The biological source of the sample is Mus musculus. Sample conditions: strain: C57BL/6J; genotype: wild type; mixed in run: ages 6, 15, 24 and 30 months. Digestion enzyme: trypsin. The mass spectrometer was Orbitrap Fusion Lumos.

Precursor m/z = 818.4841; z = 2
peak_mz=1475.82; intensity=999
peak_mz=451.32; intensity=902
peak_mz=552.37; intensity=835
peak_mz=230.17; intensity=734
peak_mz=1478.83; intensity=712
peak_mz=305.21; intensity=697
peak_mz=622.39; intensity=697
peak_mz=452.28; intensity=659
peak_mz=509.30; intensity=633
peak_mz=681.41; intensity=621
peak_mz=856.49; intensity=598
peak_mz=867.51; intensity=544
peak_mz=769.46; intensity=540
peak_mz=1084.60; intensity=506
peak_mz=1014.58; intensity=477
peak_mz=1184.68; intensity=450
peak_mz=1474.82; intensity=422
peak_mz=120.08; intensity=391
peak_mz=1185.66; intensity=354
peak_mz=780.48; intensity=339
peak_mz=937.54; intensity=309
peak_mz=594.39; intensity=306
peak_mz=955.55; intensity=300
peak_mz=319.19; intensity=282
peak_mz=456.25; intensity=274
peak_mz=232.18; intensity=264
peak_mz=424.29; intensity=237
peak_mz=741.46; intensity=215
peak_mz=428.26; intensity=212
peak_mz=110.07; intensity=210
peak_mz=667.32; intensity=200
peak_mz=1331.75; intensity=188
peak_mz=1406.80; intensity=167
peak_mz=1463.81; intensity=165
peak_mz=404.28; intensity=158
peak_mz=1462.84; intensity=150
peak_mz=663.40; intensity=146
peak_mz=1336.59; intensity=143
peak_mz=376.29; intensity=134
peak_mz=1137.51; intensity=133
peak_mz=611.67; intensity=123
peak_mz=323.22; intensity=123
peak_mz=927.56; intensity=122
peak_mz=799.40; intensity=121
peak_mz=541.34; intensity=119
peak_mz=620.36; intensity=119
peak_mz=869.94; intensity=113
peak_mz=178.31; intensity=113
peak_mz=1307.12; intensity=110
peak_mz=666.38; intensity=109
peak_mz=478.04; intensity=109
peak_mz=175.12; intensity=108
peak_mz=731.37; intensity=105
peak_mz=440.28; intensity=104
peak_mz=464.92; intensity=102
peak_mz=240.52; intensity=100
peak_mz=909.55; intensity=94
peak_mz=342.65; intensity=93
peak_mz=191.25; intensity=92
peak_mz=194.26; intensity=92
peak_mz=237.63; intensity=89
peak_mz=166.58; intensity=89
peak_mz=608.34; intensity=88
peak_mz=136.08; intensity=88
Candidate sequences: {"[TMTpro]-FGLFSVETK[TMTpro]": "99%"}
Elemental formula: C65[13C]14H124N12[15N]4O20
Theoretical neutral mass: 1634.9529 Da
Error: +0.5 ppm
Explained intensity: 56%
Bond coverage: 8 of 8
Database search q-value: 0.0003
Interpreted peaks:
mz,ion
120.08,immonium F
305.21,intact tag
424.29,a1
451.32,y1
452.28,b1
509.30,b2
552.37,y2
594.39,a3
622.39,b3
663.40,y3-H2O
681.41,y3
741.46,a4
769.46,b4
780.48,y4
856.49,b5
867.51,y5
927.56,a6
937.54,b6-H2O
955.55,b6
1014.58,y6
1084.60,b7
1184.68,y8